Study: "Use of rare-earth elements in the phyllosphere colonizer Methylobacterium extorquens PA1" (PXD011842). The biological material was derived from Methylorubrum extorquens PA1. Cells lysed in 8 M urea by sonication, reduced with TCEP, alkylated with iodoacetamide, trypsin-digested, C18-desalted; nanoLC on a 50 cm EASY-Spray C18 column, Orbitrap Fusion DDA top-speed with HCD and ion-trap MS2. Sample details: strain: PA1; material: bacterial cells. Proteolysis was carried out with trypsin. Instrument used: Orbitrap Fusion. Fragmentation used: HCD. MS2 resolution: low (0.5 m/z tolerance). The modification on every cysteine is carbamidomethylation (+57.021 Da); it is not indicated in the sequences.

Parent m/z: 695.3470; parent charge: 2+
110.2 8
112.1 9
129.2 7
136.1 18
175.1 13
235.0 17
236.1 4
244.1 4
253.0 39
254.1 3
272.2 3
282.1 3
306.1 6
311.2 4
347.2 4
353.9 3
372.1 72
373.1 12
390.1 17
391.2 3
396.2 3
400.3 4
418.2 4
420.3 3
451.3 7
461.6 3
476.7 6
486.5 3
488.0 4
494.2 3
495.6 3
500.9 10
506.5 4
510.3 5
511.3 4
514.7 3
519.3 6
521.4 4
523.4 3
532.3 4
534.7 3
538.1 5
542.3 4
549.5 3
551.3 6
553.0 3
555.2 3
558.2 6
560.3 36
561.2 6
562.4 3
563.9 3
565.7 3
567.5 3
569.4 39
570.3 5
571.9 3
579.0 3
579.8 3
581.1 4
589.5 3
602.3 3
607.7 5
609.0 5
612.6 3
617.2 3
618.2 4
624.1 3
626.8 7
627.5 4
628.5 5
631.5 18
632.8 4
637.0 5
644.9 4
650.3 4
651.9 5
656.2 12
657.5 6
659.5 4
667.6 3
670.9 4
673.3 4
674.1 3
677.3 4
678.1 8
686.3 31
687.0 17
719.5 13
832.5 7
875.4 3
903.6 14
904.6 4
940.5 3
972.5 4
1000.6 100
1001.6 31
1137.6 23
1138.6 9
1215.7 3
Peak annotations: y1 at 175.1, b2-18 at 235.0, b2 at 253.0, y2-18 at 272.2, y3 at 347.2, b3-18 at 372.1, b3-18 13C at 373.1, b3 at 390.1, b3 13C at 391.2, y4-18 at 400.3, y4 at 418.2, y10^2+ at 500.9, y5 at 519.3, b5 at 558.2, y11-18^2+ at 560.3, y11^2+ at 569.4, parent-18^2+ at 686.3, y7 at 719.5, y8 at 832.5, y9 at 903.6, y9 13C at 904.6, b9 at 972.5, y10 at 1000.6, y10 13C at 1001.6, y11 at 1137.6, y11 13C at 1138.6, b12 at 1215.7
What it could be:
  HDHPAISLTAGDR (confidence 0.99)
Chemical formula: C58H92N20O20 | Theoretical neutral mass: 1388.6797 Da | Error: -0.2 ppm | Share of listed intensity explained: 60% | Cleavages seen: 9 of 12 | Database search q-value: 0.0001 | Observed mass: 1388.679 Da | Residues the ladder does not order: H1-D2, S7-L8, G11-D12